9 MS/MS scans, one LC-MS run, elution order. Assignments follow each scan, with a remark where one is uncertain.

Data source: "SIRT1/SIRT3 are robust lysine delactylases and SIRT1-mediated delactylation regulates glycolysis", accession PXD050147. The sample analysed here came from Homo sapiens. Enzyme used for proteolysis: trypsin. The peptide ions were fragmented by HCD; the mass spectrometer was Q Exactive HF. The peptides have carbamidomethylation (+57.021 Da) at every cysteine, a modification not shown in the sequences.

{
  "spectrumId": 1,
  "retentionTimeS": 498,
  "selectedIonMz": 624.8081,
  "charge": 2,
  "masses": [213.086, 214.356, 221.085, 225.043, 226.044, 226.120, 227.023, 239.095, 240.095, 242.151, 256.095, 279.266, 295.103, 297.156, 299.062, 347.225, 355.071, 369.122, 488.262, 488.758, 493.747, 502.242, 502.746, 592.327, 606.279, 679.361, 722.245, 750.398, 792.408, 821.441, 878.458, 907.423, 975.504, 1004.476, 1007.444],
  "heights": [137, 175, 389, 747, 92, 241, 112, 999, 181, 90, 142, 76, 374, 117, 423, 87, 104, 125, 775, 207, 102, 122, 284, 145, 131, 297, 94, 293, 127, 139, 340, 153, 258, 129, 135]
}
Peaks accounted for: 592.33 -> y5, 679.36 -> y6, 750.40 -> y7, 821.44 -> y8, 878.46 -> y9, 975.50 -> y10, 488.26 -> y10 2+, 256.10 -> b3-H2O, 226.12 -> int(PGA), 297.16 -> int(PGAA)
Sequence: ASDPGAASTK(lac)SGK (favoured); alternatively ASDPGAASTKSGK(lac) (outside chance)
The peaks do not settle the modification site.

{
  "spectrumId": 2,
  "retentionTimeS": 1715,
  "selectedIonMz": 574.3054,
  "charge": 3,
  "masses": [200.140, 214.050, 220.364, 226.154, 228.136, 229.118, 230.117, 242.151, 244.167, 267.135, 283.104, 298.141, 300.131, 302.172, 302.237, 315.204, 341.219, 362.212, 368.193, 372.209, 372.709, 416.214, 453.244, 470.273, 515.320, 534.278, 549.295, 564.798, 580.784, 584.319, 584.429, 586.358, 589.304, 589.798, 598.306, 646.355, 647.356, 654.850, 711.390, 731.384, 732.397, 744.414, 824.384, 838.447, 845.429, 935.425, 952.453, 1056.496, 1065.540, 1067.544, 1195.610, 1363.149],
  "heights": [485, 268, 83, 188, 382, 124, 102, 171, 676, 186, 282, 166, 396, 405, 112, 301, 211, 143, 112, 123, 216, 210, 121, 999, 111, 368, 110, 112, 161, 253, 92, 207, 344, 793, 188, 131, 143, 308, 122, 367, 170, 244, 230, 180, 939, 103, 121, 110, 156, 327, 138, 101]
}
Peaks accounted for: 244.17 -> y2, 315.20 -> y3, 515.32 -> y4, 586.36 -> y5, 362.21 -> y6 2+, 838.45 -> y7, 1067.54 -> y9, 534.28 -> y9 2+, 1195.61 -> y10, 598.31 -> y10 2+, 654.85 -> y11 2+, 711.39 -> y12 2+, 300.13 -> b3, 226.15 -> y2-H2O, 589.30 -> y10-H2O 2+, 589.80 -> y10-NH3 2+, 283.10 -> b3-NH3, 341.22 -> int(NLL)
Sequence: GQNLLQTQDHAK(lac)APK (favoured)

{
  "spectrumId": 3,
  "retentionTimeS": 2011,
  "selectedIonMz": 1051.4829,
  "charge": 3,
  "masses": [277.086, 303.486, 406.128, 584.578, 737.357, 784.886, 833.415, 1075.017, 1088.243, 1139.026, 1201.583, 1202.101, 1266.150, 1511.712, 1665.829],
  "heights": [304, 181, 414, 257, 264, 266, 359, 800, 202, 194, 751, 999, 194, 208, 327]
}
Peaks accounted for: 784.89 -> y14 2+, 1665.83 -> y15, 833.42 -> y15 2+, 1075.02 -> y21 2+, 1201.58 -> y24 2+, 277.09 -> b2, 406.13 -> b3
Sequence: M(ox)EEESGAPGVPSGNGAPGPK(lac)GEGERPAQNEK picked at isotope +1 (outside chance)

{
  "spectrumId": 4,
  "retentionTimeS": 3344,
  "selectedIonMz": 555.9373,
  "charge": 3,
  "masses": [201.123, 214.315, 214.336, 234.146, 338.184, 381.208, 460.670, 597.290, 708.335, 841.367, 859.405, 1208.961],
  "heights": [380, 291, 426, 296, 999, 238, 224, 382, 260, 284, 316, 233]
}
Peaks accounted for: 234.15 -> y2, 597.29 -> y5, 338.18 -> b2, 708.34 -> b6
Sequence: K(lac)HPDASVNFSEFSK picked at isotope +1 (uncertain)

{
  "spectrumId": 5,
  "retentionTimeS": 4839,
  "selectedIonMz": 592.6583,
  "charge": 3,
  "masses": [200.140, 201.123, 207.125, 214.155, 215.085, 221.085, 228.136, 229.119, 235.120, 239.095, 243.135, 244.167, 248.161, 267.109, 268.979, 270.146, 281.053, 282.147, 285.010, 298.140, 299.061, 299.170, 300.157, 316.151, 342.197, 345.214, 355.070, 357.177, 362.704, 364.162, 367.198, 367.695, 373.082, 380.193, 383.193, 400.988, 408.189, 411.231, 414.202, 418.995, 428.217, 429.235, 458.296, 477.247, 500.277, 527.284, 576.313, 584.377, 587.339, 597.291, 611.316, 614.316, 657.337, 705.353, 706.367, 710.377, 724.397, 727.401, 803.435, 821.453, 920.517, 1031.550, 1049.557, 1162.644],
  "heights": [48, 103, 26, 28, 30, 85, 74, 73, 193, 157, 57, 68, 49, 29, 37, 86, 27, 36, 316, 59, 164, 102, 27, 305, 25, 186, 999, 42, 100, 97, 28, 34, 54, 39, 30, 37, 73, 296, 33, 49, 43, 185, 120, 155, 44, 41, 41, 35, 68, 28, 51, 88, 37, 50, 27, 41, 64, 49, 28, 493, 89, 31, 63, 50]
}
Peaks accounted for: 248.16 -> y2, 345.21 -> y3, 458.30 -> y4, 587.34 -> y5, 724.40 -> y6, 362.70 -> y6 2+, 821.45 -> y7, 411.23 -> y7 2+, 920.52 -> y8, 1049.56 -> y9, 1162.64 -> y10, 316.15 -> b2, 429.24 -> b3, 500.28 -> b4, 614.32 -> b5, 727.40 -> b6, 803.44 -> y7-H2O, 1031.55 -> y9-H2O, 298.14 -> b2-H2O, 597.29 -> b5-NH3, 710.38 -> b6-NH3, 299.17 -> int(LAN), 300.16 -> int(DLA), 357.18 -> int(NLE), 364.16 -> int(PHE), 380.19 -> int(HEL), 414.20 -> int(DLAN), 428.22 -> int(ANLE), 477.25 -> int(PHEL)
Sequence: K(lac)DLANLEVPHELPTK (probable)
Precursor error: +3.7 ppm; Share of listed intensity explained: 48%

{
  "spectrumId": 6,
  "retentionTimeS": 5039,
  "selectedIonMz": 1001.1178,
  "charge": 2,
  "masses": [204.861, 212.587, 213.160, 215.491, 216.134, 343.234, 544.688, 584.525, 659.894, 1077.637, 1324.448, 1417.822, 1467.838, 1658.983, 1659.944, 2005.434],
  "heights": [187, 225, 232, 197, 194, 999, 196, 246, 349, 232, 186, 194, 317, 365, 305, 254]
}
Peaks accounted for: 343.23 -> y3, 213.16 -> b2, 1077.64 -> b9, 659.89 -> b11 2+, 1658.98 -> b14
Sequence: IVQPSRPVK(lac)QLVLQPVK (outside chance)

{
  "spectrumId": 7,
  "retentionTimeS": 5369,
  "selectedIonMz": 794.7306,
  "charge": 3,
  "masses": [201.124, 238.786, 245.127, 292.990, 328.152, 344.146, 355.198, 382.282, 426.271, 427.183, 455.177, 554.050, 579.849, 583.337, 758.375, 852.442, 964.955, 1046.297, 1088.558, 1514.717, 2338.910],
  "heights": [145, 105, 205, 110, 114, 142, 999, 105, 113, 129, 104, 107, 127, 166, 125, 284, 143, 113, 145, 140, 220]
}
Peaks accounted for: 583.34 -> y4, 852.44 -> y7, 1088.56 -> y9, 1514.72 -> y13, 964.96 -> y17 2+, 355.20 -> b3, 344.15 -> int(DIN(deam)), 427.18 -> int(PDVD)
Sequence: GPK(lac)VDIN(deam)APDVDVHGPDWHLK (uncertain)

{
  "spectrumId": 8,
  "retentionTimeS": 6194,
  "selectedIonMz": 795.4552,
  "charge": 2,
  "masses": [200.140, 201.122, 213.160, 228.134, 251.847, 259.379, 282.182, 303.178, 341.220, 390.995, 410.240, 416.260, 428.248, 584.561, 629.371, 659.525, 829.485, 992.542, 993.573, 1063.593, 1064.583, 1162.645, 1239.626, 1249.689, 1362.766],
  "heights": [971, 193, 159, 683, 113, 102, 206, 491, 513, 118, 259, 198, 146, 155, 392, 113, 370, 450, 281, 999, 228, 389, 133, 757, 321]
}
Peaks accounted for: 303.18 -> y3, 416.26 -> y4, 629.37 -> y6, 829.49 -> y7, 992.54 -> y8, 1063.59 -> y9, 1162.65 -> y10, 1249.69 -> y11, 1362.77 -> y12, 228.13 -> b2, 341.22 -> b3, 428.25 -> b4, 410.24 -> b4-H2O, 200.14 -> a2, 201.12 -> int(LS), 213.16 -> int(VI)
Sequence: NLLSVAYK(lac)NVIGAR (favoured)

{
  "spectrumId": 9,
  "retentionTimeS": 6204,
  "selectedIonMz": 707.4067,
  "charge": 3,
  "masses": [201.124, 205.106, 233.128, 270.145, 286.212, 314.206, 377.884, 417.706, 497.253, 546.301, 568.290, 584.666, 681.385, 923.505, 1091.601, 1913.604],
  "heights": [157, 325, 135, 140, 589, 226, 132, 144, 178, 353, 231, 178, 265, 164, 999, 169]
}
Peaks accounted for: 497.25 -> y4, 568.29 -> y5, 681.39 -> y6, 923.51 -> y8, 1091.60 -> y10, 546.30 -> y10 2+, 314.21 -> b2, 201.12 -> b3 2+, 286.21 -> a2
Sequence: K(lac)ISSIQSIVPALEIANAHR picked at isotope +1 (uncertain)